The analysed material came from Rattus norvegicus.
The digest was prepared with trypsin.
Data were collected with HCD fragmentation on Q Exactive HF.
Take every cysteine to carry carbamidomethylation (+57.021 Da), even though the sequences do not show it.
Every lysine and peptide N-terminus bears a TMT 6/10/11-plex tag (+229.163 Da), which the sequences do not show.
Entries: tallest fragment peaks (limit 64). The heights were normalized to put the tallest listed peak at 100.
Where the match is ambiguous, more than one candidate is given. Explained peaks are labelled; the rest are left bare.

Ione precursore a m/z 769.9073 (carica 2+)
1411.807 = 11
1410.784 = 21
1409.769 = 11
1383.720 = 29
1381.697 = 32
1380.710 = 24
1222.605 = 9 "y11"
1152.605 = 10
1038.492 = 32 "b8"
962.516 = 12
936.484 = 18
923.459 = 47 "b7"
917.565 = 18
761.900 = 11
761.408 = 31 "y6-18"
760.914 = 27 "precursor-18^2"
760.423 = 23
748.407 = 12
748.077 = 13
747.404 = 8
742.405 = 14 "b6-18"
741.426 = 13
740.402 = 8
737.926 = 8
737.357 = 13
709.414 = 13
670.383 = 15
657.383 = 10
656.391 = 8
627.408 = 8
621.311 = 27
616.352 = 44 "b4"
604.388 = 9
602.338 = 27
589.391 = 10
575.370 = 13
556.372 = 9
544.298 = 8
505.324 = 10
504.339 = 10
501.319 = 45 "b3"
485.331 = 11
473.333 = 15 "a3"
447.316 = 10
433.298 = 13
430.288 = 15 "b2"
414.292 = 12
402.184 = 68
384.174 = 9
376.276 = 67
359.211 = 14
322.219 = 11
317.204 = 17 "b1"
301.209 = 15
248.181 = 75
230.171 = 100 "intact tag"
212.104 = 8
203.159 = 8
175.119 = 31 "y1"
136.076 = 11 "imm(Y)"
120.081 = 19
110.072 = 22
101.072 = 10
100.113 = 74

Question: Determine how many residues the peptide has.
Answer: 12 residues in total.

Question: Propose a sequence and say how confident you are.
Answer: {"SLAN[Deamidated]GSYDLVNR": 0.95}

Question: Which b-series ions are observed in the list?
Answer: b1, b2, b3, b4, b7 and b8.

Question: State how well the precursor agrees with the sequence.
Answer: m/z calculated: 769.9042. Resulting error: +4.0 ppm.

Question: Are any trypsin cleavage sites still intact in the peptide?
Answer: None were missed.

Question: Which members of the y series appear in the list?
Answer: y1 and y11.